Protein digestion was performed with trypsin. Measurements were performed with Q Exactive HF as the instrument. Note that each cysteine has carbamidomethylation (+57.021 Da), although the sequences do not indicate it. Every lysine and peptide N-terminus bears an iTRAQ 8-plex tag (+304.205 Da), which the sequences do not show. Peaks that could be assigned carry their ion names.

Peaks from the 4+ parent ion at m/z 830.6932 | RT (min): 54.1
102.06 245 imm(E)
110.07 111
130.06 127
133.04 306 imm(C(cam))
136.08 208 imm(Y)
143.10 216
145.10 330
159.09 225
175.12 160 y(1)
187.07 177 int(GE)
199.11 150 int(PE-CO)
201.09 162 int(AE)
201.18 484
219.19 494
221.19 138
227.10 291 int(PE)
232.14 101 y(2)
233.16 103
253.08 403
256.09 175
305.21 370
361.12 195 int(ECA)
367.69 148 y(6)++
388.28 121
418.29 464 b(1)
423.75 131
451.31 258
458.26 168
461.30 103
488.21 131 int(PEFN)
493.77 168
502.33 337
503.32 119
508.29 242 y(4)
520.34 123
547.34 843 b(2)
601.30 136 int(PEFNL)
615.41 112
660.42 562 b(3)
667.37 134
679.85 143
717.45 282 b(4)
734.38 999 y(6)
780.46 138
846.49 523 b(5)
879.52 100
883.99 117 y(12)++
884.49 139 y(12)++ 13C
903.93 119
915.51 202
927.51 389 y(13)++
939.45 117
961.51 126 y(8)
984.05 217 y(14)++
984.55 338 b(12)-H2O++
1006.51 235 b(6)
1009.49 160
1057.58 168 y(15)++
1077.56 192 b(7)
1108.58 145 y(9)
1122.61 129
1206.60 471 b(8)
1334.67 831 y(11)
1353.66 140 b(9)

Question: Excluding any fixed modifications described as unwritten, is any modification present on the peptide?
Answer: None.

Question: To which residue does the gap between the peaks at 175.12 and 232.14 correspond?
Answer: The two peaks differ by 57.02; this matches glycine (G), residue mass 57.02.

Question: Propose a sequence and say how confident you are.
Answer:
1. LEIGECAEFISKPEFNLPEYLGR | 99%

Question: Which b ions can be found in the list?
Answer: b1, b2, b3, b4, b5, b6, b7, b8 and b9.

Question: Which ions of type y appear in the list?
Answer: y1, y2, y4, y6, y8, y9, y11, y12, y13, y14 and y15.

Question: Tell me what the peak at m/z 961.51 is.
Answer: The m/z 961.51 peak is y(8), meaning the last 8 residues (NLPEYLGR), charge 1+.

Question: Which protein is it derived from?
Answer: Apolipoprotein D (C7M84_011598, A0A3R7PL86), residues 49 to 71.